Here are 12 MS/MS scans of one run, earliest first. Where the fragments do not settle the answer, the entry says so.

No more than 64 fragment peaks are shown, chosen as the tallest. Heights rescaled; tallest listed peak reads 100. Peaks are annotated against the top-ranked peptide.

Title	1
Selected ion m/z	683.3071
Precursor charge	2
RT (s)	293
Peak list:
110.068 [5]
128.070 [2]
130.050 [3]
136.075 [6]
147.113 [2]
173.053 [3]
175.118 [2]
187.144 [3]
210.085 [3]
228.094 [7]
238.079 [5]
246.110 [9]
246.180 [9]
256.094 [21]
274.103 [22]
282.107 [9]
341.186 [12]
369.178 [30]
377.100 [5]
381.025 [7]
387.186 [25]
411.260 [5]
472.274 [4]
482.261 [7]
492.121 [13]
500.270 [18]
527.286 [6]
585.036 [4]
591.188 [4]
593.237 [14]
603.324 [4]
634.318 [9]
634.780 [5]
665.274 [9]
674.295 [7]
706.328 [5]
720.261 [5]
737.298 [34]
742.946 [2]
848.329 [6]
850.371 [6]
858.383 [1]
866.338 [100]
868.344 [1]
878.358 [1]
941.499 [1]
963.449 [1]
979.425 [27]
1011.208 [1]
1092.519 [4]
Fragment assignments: y1 +K (147.113); y2 +V (246.180); y5 +PC[Glutathione]D (866.338); y6 +I (979.425); y7 +L (1092.519); b2 +DG (173.053); b3 +T (274.103); b4 +L (387.186); b5 +I (500.270); y5-H2O (848.329); b3-H2O (256.094); b4-H2O (369.178); b5-H2O (482.261); a3 (246.110); a5 (472.274); precursor-H2O++ (674.295)
Possible identities:
* DGTLIPC[Glutathione]DVK, good

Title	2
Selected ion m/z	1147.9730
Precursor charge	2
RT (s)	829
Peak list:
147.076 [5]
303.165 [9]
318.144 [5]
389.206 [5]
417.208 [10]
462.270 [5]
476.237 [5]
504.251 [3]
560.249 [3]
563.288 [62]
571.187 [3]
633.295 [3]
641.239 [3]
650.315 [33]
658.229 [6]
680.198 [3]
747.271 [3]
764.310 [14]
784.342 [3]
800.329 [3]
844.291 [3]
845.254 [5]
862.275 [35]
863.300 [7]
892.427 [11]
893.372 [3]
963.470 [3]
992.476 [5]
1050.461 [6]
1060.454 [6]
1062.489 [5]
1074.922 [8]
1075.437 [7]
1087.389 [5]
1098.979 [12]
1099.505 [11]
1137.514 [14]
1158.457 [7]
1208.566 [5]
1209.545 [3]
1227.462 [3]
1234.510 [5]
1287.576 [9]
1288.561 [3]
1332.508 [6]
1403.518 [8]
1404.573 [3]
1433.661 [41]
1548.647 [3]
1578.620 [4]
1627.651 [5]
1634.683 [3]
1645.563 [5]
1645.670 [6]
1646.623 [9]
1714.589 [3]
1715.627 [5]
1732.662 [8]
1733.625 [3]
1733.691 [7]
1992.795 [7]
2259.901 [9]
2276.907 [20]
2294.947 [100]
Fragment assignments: y1 +Q (147.076); y3 +GV (303.165); y5 +PY (563.288); y6 +S (650.315); y8 +NQ (892.427); y9 +A (963.470); y11 +SS (1137.514); y12 +A (1208.566); y14 +PQ (1433.661); b4 (571.187); b5 +S (658.229); b7 +GM[Oxidation] (862.275); b9 +PQ (1087.389); b12 +ASS (1332.508); b13 +A (1403.518); b16 +NQS (1732.662); b18 +PY (1992.795); y6-NH3 (633.295); b5-H3PO4 (560.249); b7-H3PO4 (764.310); b7-NH3 (845.254); b10-H3PO4 (1060.454); b11-H2O (1227.462); b12-H3PO4 (1234.510); b15-H2O (1627.651); b16-H3PO4 (1634.683); b16-NH3 (1715.627); precursor-H3PO4++ (1098.979); precursor (2294.947); int. PYG (318.144)
Possible identities:
* QQS[Phospho]FSGM[Oxidation]PQASSANQSPYGVQ, fair
* QQSFS[Phospho]GM[Oxidation]PQASSANQSPYGVQ, speculative

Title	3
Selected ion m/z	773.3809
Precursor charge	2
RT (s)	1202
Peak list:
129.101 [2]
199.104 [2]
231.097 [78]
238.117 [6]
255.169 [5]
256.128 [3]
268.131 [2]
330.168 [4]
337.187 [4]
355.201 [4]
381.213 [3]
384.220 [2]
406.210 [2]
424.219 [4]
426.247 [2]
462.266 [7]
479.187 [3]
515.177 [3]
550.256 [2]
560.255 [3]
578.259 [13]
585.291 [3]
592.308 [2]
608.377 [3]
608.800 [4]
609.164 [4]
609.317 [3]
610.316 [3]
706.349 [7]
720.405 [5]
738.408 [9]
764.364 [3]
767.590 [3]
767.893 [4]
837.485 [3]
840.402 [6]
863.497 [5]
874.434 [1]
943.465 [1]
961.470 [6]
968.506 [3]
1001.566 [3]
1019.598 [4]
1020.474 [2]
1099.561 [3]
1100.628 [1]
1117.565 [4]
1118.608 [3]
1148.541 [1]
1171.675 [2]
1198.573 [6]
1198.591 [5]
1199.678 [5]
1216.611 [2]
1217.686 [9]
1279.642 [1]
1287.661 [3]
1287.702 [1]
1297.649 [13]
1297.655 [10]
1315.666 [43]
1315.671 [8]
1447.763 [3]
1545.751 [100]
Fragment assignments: y2 +PD (231.097); y3 +V (330.168); y6 +PAS (585.291); y9 +PSA (840.402); y10 +K (968.506); b2 +TP (199.104); b4 +S[Phospho]L (479.187); b5 +V (578.259); b6 +K (706.349); b9 +PSA (961.470); b12 +PAS (1216.611); b12++ (608.800); b13 +V (1315.666); b3-H3PO4 (268.131); b4-H3PO4 (381.213); b5-H2O (560.255); b6-H3PO4 (608.377); b9-H3PO4 (863.497); b9-H2O (943.465); b12-H3PO4 (1118.608); b12-H2O (1198.591); b13-H3PO4 (1217.686); b13-H2O (1297.655); a13 (1287.661); precursor-H2O++ (764.364); precursor (1545.751); int. PSA-H2O (238.117); int. PSA (256.128); int. KPSA (384.220); int. PSAPA (424.219)
Possible identities:
* TPS[Phospho]LVKPSAPASVPD, tentative
* T[Phospho]PSLVKPSAPASVPD, tentative

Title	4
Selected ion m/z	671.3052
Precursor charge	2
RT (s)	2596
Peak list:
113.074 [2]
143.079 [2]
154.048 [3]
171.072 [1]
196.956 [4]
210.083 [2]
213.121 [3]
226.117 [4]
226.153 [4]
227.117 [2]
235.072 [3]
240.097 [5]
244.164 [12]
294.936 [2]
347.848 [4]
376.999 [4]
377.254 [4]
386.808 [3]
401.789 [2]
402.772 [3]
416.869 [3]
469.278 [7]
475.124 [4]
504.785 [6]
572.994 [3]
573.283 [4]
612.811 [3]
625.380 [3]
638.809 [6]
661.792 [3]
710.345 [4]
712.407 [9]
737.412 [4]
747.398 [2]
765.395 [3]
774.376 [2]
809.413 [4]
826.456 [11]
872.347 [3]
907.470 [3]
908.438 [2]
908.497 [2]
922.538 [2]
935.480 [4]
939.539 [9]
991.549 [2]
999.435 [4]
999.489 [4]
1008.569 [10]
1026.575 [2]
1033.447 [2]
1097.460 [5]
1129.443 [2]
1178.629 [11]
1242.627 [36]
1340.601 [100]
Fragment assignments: y2 +PK (244.164); y4 +PQ (469.278); y5 +R (625.380); y6 +S (712.407); y7 +N (826.456); y8 +L (939.539); b2 +SM[Oxidation] (235.072); b7 (872.347); b9 +PQ (1097.460); y7-NH3 (809.413); y9-H3PO4 (1008.569); y9-H3PO4++ (504.785); b9-CH4SO (1033.447); precursor-CH4SO++ (638.809); precursor-H2O++ (661.792); precursor (1340.601)
Possible identities:
* SM[Oxidation]S[Phospho]LNSRPQPK with an M+1 precursor, fair
* S[Phospho]M[Oxidation]SLNSRPQPK with an M+1 precursor, speculative

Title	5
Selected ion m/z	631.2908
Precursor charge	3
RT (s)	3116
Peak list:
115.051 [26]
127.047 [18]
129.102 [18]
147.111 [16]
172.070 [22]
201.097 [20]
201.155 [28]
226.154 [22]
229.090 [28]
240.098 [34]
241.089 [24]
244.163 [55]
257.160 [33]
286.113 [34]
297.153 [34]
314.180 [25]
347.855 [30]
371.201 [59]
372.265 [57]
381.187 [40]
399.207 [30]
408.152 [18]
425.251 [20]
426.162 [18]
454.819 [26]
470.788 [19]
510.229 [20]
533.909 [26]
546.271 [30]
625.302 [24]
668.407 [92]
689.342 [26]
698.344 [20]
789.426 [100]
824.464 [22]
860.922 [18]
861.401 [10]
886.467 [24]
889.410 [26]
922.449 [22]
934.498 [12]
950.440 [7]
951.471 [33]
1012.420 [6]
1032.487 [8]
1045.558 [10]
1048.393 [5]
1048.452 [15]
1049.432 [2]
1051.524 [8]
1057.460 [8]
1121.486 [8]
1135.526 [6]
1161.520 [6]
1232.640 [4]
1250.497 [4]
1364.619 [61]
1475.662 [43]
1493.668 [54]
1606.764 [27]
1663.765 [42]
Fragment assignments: y1 +K (147.111); y2 +P (244.163); y3 +K (372.265); y6 +PAQ (668.407); y8 +SS[Phospho] (922.449); y12 (1364.619); y13 +E (1493.668); y14 +L (1606.764); y15 +G (1663.765); y17++ +GG (889.410); b2 +GG (115.051); b3 +G (172.070); b4 +G (229.090); b5 +G (286.113); b12 (1057.460); y1-H2O (129.102); y2-H2O (226.154); y8-H3PO4 (824.464); y9-H2O (1032.487); y10-NH3 (1161.520); y13-H2O (1475.662); y13-H3PO4++ (698.344); b6-H2O (381.187); b7-H2O (510.229); a4 (201.097); int. QK (257.160); int. PAQ (297.153); int. PAQK (425.251)
Possible identities:
* GGGGGLEGEQQSS[Phospho]PAQKPK, good
* GGGGGLEGEQQS[Phospho]SPAQKPK, speculative

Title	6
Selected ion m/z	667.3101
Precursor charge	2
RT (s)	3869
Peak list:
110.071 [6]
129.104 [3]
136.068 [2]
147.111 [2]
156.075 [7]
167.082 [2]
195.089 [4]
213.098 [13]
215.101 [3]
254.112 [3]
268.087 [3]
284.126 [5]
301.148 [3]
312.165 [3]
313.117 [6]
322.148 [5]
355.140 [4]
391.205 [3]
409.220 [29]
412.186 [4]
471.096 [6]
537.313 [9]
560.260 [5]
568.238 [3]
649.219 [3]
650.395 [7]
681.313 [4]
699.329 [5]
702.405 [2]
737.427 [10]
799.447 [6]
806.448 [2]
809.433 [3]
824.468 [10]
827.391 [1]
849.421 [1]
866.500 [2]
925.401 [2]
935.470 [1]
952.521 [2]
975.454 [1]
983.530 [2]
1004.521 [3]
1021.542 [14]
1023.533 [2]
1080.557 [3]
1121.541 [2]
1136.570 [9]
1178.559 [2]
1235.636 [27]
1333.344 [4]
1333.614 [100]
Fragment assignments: y1 +H (156.075); y2 +G (213.098); y3 +V (312.165); y4 +P (409.220); y5 +K (537.313); y6 +L (650.395); y7 +S (737.427); y8 +S (824.468); y9 +Q (952.521); y10++ +S[Phospho] (560.260); b2 +VD (215.101); b8 (925.401); b10 +PV (1121.541); b11 +G (1178.559); y4-H2O (391.205); y8-H2O (806.448); y10-H3PO4 (1021.542); y11-H3PO4 (1136.570); b3-H3PO4 (284.126); b4-H3PO4 (412.186); b7-H3PO4 (699.329); b10-H3PO4 (1023.533); b11-H3PO4 (1080.557); precursor (1333.614); immonium H (110.071)
Possible identities:
* VDS[Phospho]QSSLKPVGH, firm

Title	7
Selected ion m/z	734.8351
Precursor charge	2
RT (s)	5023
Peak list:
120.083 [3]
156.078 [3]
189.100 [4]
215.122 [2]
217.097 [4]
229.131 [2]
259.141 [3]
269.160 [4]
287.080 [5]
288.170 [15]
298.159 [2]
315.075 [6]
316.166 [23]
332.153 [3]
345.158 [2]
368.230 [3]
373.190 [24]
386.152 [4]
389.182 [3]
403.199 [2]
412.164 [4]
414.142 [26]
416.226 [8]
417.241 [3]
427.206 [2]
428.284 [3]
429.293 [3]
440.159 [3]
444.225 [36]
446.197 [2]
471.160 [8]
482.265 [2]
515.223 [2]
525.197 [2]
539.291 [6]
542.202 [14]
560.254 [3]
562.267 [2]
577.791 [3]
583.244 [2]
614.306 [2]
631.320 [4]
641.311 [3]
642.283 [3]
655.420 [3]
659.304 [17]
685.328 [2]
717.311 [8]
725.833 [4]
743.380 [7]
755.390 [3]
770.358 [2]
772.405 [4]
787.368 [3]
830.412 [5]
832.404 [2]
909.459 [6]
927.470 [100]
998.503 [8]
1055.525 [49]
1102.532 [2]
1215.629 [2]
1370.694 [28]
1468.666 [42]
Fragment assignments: y1 +H (156.078); y2 +L (269.160); y3 +V (368.230); y4 +N (482.265); y5 +G (539.291); y7 +GF (743.380); y8 +S (830.412); y9 +P (927.470); y10 +A (998.503); y11 +G (1055.525); y12++ +V (577.791); b2 +S[Phospho]F (315.075); b3 +V (414.142); b4 +G (471.160); b5 +A (542.202); y9-H2O (909.459); b2-H3PO4 (217.097); b3-H3PO4 (316.166); b4-H3PO4 (373.190); b5-H3PO4 (444.225); b8-H3PO4 (685.328); b9-H3PO4 (832.404); b12-H3PO4 (1102.532); b13-H3PO4 (1215.629); a2 (287.080); a3 (386.152); precursor-H2O++ (725.833); precursor (1468.666); int. PSGF (389.182); immonium F (120.083)
Possible identities:
* S[Phospho]FVGAPSGFGNVLH, firm

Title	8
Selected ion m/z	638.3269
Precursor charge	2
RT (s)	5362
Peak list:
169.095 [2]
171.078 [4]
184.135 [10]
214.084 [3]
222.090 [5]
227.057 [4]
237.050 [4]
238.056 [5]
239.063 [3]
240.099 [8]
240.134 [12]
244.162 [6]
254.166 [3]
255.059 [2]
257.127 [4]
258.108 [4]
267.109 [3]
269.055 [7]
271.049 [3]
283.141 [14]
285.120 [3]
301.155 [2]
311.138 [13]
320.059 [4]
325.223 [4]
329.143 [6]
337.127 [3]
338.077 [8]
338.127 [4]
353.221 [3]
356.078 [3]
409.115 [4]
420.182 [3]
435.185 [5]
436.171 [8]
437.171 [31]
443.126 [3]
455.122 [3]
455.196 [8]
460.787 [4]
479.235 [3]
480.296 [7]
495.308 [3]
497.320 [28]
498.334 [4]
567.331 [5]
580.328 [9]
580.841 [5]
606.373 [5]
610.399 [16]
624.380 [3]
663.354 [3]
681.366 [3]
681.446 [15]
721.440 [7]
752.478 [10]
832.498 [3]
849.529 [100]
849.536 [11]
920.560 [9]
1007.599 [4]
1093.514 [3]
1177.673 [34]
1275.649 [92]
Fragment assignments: y2 +PK (244.162); y4 +PR (497.320); y5 +L (610.399); y6 +A (681.446); y7 +A (752.478); y8 +P (849.529); y9 +A (920.560); y9++ (460.787); y10 +S (1007.599); b2 +S[Phospho]T (269.055); y4-NH3 (480.296); y8-NH3 (832.498); b2-H3PO4 (171.078); b3-H3PO4 (258.108); b3-H2O (338.077); b4-H3PO4 (329.143); b4-H2O (409.115); b8-H3PO4 (681.366); precursor (1275.649); int. APA (240.134); int. PAALPR (606.373)
Possible identities:
* S[Phospho]TSAPAALPRPK, fair
* ST[Phospho]SAPAALPRPK, speculative

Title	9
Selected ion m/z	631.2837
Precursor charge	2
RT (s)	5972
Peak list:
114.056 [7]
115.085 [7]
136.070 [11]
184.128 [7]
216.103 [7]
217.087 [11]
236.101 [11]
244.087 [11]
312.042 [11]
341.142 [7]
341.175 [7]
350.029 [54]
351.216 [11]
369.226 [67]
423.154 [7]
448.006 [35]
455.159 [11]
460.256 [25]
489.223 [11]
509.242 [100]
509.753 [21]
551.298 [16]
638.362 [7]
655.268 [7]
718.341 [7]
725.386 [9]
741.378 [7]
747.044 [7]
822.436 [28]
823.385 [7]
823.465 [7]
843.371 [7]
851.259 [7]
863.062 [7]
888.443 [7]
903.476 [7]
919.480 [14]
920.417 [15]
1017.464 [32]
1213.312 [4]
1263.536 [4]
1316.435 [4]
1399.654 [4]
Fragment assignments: y3 +PPR (369.226); y7 (823.385); y8 +P (920.417); y9 +P (1017.464); y9++ (509.242); b3 +NEP (341.142); y6-H3PO4 (638.362); y6-H2O (718.341); y7-H3PO4 (725.386); y8-H3PO4 (822.436); y9-H3PO4++ (460.256)
Possible identities:
* NEPPSSLS[Phospho]PPR with an M+1 precursor, tentative
* NEPPSS[Phospho]LSPPR with an M+1 precursor, speculative

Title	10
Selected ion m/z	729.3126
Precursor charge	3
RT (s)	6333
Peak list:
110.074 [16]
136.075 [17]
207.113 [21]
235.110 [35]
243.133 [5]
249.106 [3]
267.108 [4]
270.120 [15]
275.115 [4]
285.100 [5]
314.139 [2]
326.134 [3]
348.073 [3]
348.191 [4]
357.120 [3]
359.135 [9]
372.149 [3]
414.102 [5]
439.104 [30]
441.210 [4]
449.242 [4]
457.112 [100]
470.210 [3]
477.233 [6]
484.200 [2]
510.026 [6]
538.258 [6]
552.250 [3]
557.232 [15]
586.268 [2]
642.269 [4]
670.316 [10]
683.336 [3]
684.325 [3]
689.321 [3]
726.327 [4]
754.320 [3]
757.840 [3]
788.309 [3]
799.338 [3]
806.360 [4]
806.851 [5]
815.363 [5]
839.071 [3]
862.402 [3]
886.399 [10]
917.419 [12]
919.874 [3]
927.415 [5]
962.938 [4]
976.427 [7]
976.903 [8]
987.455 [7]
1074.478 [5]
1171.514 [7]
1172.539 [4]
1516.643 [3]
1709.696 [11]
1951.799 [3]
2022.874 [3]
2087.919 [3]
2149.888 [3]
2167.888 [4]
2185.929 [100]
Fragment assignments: y2 +HN (270.120); y5 +SAE (557.232); y6 +L (670.316); y8 +SE (886.399); y9 +T (987.455); y10 +S (1074.478); y11 +P (1171.514); y11++ (586.268); y15 (1709.696); y16++ +E (919.874); y17 +L (1951.799); y17++ (976.427); y18 +A (2022.874); b2 +YA (235.110); b3 +L (348.191); b4 +E (477.233); b14++ (815.363); y14-H3PO4++ (757.840); y17-H3PO4++ (927.415); y18-H3PO4++ (962.938); b8-H3PO4 (917.419); b14-H2O++ (806.360); a2 (207.113); a4 (449.242); precursor (2185.929); immonium H (110.074); immonium Y (136.075)
Possible identities:
* YALEPHHS[Phospho]PSTSELSAEHN, firm

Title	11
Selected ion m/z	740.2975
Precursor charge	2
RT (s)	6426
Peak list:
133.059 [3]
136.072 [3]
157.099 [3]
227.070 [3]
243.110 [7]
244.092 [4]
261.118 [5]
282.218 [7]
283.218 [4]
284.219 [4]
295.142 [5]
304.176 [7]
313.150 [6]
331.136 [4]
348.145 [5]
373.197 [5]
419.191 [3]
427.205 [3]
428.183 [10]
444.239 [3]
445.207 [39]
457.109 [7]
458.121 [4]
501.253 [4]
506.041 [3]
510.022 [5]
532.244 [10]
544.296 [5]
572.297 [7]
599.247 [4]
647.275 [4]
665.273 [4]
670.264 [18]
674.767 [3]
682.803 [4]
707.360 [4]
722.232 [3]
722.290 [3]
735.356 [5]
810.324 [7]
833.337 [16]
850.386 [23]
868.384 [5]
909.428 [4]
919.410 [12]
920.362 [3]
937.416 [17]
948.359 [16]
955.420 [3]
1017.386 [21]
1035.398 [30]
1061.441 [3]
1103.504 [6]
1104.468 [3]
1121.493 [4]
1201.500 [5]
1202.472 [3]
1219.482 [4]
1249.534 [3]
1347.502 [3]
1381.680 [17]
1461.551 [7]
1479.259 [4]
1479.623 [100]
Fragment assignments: y1 +N (133.059); y2 +Q (261.118); y3 +S (348.145); y4 +P (445.207); y5 +S (532.244); y6 +D (647.275); y7 +Y (810.324); b2 +RF (304.176); b6 (670.264); b7 +Y (833.337); b8 +D (948.359); b9 +S (1035.398); b11 +PS (1219.482); y2-H2O (243.110); y2-NH3 (244.092); y4-NH3 (428.183); y9-H2O (920.362); b3-H3PO4 (373.197); b4-H3PO4 (444.239); b5-H3PO4 (501.253); b6-H3PO4 (572.297); b7-H3PO4 (735.356); b8-H3PO4 (850.386); b9-H3PO4 (937.416); b9-H2O (1017.386); b11-H3PO4 (1121.493); b11-NH3 (1202.472); b12-H2O++ (665.273); int. PSQ (313.150)
Possible identities:
* RFS[Phospho]AGAYDSPSQN, firm

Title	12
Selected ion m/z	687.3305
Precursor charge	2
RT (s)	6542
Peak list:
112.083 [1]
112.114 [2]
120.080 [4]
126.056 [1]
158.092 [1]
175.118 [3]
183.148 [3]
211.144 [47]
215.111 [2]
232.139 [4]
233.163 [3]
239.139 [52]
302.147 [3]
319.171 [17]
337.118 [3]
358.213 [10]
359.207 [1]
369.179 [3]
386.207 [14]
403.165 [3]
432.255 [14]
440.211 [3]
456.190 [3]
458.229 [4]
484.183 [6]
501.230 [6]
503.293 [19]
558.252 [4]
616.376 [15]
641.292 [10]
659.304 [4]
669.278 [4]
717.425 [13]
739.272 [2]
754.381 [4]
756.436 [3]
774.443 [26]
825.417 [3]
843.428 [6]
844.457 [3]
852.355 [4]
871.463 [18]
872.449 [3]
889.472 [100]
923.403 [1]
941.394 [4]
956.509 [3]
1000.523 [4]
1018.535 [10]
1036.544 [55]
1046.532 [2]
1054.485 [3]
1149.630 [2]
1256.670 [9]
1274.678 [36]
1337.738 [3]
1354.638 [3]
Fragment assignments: y1 +R (175.118); y2 +G (232.139); y3 +S (319.171); y4 +I (432.255); y5 +A (503.293); b8 (941.394); b9 +I (1054.485); y1-NH3 (158.092); y2-NH3 (215.111); y3-NH3 (302.147); b7-H2O (852.355); b8-H3PO4 (843.428); b8-H2O (923.403); b9-H3PO4 (956.509); immonium F (120.080)
Possible identities:
* T[Phospho]NLFSVQAISGR with an M+1 precursor, speculative
* TNLFS[Phospho]VQAISGR with an M+1 precursor, speculative

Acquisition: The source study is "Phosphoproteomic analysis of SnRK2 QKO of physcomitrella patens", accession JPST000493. Experimental condition: organism: Physcomitrella patens. Peptides were produced with trypsin as the protease. Measured on TripleTOF 5600.